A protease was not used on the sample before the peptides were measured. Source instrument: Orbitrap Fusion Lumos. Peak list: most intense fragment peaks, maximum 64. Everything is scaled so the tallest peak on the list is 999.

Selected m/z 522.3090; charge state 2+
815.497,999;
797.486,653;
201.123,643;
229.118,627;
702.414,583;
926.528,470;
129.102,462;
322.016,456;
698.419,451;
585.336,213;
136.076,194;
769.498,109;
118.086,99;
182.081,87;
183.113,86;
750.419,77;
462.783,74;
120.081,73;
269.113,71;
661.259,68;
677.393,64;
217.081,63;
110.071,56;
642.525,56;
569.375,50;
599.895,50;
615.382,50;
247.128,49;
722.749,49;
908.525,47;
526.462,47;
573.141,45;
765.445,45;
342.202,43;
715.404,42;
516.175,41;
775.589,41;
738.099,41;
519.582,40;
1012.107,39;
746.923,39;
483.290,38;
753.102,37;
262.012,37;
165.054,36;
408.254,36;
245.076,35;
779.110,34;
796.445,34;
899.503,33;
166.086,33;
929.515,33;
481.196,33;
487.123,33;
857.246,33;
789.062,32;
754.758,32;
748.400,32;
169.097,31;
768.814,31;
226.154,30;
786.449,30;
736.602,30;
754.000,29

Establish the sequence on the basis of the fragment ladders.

The precursor, m/z 522.3090 with charge state 2+, has neutral mass 1042.603 Da.

Beginning at water plus a proton (19.018), read the y ions from the C-terminus:
y1 118.086: +99.068 = V
y2 247.128: +129.042 = E
y? 615.382: +368.254 = a gap that this step does not resolve
y? 702.414: +87.032 = S
y? 815.497: +113.083 = L/I
Beyond the last y ion, up to the whole peptide (MH+): 228.11 = a gap that could be D + L/I, or E + V

Take a proton (1.007) as the start and read the b series from the N-terminus:
b2 229.118: +228.111 = a gap that could be D + L/I, or E + V, or M + P
b3 342.202: +113.084 = L/I
b5 585.336: +243.134 = a gap that could be D + K, or R + S
b6 698.419: +113.083 = L/I
b7 797.486: +99.067 = V
b8 926.528: +129.042 = E
Interval from the last b ion to the full peptide (MH+ less H2O): 99.07 = V

Given the precursor mass, the b ion at 585.336 and the y ion at 615.382 break bonds that are 156.10 apart: R

Result: {228.111}LSRLVEV, incomplete where a mass is shown. L = Leu or Ile.

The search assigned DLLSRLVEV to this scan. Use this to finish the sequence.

Gap 228.111 -> DL (228.111)
Total: 1042.602 Da calculated, 1042.603 Da from the precursor.

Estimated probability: 0.99
Identified fragments:
y1: 118.086
a2: 201.123
b2: 229.118
y2: 247.128
b3: 342.202
y7 2+: 408.254
b5: 585.336
y5: 615.382
b6: 698.419
y6: 702.414
b7: 797.486
y7: 815.497
b8-H2O: 908.525
b8: 926.528